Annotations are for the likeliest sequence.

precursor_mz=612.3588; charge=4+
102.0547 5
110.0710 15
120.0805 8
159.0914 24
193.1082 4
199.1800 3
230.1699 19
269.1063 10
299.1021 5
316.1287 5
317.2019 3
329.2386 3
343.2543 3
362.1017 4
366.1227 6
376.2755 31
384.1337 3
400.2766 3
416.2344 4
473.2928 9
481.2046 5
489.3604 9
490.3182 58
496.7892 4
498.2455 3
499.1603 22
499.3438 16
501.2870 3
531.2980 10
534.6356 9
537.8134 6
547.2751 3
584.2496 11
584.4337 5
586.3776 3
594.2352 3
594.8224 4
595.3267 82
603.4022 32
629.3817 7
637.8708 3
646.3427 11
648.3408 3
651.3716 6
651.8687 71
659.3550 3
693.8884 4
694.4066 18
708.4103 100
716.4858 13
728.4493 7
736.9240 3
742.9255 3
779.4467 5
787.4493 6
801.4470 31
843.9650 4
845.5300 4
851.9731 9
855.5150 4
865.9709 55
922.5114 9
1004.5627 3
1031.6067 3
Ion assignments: 102.0547 [immonium E], 159.0914 [immonium W], 230.1699 [tag ion], 316.1287 [int(WE)], 317.2019 [b1], 376.2755 [y1], 473.2928 [b5²⁺], 490.3182 [y2], 531.2980 [b3], 537.8134 [b6²⁺], 586.3776 [y3-NH3], 595.3267 [b7²⁺], 603.4022 [y3], 629.3817 [int(VDGK[+229.1629])], 651.8687 [b8²⁺], 659.3550 [int(DGK[+229.1629]E)], 708.4103 [b9²⁺], 716.4858 [y4], 801.4470 [b10²⁺], 845.5300 [y5], 865.9709 [b11²⁺], 922.5114 [b12²⁺], 1031.6067 [y6]
Match: [+229.1629]-SVDGK[+229.1629]EDLIWELLNK[+229.1629]
Chance of being right: 99%
Modified residues: a TMT 6/10/11-plex tag on the N-terminus, a TMT 6/10/11-plex tag on K5 and a TMT 6/10/11-plex tag on K15
Chemical formula: C103[13C]12H187N22[15N]3O32
Precursor error: -1.1 ppm
Matched intensity: 70%
Backbone bonds with an ion: 12 of 14
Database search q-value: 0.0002
From protein: Lactotransferrin (LTF, A0ABI7ZHK1)
Residues: 278-292
Taxon: Felis catus
Observed mass: 2445.406 Da
Residues the ladder does not order: V2-D3, G4-K5

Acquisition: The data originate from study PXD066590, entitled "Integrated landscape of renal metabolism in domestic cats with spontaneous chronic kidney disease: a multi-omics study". Sample origin: Felis catus. Conditions of this sample: material: kidney medulla. Proteolytic enzyme: trypsin. Recorded on Orbitrap Fusion Lumos.